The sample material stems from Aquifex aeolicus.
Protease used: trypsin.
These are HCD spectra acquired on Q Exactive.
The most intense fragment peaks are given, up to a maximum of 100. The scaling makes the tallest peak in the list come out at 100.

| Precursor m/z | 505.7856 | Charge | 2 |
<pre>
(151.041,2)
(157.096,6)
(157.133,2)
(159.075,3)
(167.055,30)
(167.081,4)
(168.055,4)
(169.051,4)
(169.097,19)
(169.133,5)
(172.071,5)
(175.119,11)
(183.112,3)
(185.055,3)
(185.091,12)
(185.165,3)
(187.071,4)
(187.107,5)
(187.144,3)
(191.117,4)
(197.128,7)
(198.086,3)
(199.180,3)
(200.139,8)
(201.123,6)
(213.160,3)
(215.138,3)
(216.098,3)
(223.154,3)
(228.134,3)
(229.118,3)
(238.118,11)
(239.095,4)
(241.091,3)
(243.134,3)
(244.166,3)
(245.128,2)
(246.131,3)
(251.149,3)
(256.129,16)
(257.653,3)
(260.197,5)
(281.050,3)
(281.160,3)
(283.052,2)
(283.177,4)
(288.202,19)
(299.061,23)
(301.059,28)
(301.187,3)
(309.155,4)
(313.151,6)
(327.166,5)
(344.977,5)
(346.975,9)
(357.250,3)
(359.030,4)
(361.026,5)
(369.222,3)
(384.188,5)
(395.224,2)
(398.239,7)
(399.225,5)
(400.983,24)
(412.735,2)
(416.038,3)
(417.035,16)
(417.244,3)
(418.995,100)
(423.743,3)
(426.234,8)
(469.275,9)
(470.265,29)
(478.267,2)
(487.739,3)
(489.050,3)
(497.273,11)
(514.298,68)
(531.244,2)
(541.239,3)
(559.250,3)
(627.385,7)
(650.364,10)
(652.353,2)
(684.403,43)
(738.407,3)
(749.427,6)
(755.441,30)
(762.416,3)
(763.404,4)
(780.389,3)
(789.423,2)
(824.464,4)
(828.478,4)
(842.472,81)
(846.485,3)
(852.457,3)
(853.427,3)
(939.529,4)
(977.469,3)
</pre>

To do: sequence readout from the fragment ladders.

A precursor at m/z 505.7856 with charge 2+ means a neutral mass of 1009.557 Da.

y fragments, read from the C-terminus, starting with one water and one proton (19.018):
y1 175.119: +156.101 = R
y2 288.202: +113.083 = L/I
y3 417.244: +129.042 = E
y4 514.298: +97.054 = P
y5 627.385: +113.087 = L/I
y6 684.403: +57.018 = G
y7 755.441: +71.038 = A
y8 842.472: +87.031 = S
y9 939.529: +97.057 = P
From the last y ion to the intact peptide (MH+): 71.03 = A

b ladder, read from the N-terminal end, beginning with a proton (1.007):
b2 169.097: +168.090 = a gap, perhaps A + P
b3 256.129: +87.032 = S
b4 327.166: +71.037 = A
b5 384.188: +57.022 = G
b6 497.273: +113.085 = L/I

The spectrum is assigned to APSAGIPELR, calculated mass 1009.556 Da. These steps cannot tell L from I.

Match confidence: 99%
Marked peaks:
m/z 175.119: y1
m/z 288.202: y2
m/z 417.244: y3
m/z 514.298: y4
m/z 627.385: y5
m/z 684.403: y6
m/z 755.441: y7
m/z 842.472: y8
m/z 939.529: y9
m/z 470.265: y9^2+
m/z 169.097: b2
m/z 256.129: b3
m/z 327.166: b4
m/z 384.188: b5
m/z 497.273: b6
m/z 369.222: y7-H2O^2+
m/z 824.464: y8-H2O
m/z 412.735: y8-H2O^2+
m/z 238.118: b3-H2O
m/z 309.155: b4-H2O
m/z 228.134: a3
m/z 469.275: a6
m/z 157.096: int PS-CO
m/z 159.075: int SA
m/z 167.081: int PS-H2O
m/z 185.091: int PS
m/z 198.086: int SAG-H2O
m/z 215.138: int EL-CO
m/z 216.098: int SAG
m/z 243.134: int EL
m/z 313.151: int PSAG
m/z 426.234: int PSAGI